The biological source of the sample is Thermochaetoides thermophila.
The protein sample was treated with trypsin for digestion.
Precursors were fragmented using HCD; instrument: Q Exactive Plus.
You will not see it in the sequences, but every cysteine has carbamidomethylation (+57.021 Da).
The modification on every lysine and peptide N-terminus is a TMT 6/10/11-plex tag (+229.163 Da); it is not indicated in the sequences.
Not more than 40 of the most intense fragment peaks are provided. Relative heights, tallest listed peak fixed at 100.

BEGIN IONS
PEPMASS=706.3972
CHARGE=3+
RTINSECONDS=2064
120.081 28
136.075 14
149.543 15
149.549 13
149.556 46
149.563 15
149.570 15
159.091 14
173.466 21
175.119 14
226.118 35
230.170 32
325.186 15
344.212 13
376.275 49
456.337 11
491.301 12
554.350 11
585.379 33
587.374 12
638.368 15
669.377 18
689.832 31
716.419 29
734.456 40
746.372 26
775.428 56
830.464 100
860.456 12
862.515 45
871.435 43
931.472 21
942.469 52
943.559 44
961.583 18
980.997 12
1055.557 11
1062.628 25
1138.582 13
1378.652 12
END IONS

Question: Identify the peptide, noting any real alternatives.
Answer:
1. NPLDSDALTVQGLLYLR (secure)

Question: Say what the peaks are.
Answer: Y immonium 136.075; y(1) 175.119; cleaved tag 230.170; b(1) 344.212; b(3) 554.350; b(4) 669.377; y(6) 734.456; y(7) 862.515; b(6) 871.435; b(7) 942.469; y(8) 961.583; b(8) 1055.557; y(9) 1062.628

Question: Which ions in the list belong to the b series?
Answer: b1, b3, b4, b6, b7 and b8.

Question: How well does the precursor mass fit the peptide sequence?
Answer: Theory gives m/z 706.3983; the error is then -1.6 ppm.

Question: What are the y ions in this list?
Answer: y1, y6, y7, y8 and y9.